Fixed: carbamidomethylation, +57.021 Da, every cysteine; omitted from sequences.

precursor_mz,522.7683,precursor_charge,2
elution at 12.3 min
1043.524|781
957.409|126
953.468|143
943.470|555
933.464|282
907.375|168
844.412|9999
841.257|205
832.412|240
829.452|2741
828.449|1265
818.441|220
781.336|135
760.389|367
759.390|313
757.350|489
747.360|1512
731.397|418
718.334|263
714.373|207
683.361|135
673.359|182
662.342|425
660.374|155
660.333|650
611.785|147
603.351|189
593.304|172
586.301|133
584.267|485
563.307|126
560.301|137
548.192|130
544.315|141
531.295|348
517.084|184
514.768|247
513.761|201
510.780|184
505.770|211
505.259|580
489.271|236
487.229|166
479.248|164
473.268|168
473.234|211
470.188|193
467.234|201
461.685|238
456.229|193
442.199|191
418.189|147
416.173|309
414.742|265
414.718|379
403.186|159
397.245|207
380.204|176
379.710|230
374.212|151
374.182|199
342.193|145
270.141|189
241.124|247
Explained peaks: {"531.295": "y4", "660.333": "y5 +E", "747.360": "y6 +S", "374.182": "y6++", "844.412": "y7 +P", "479.248": "y8++ +L", "513.761": "prec-H2O++"}
Best hit: SLPSEELNR
Assignment confidence: 45%
Could also be: SIPSEELNR [45%]
Mass alone cannot separate the I and L versions.

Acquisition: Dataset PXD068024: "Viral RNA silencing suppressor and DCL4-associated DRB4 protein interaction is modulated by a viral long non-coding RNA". The sample was sourced from Nicotiana benthamiana. Conditions of this sample: material: leaf; treatment: TurboID-EYFP-p14 (bait); extract: streptavidin enrichment of biotinylated proteins; dose: 200 µM biotin; time: 40 h post-infiltration plus 6 h biotin; method: timsTOF Pro 2, DDA. Digestion: trypsin.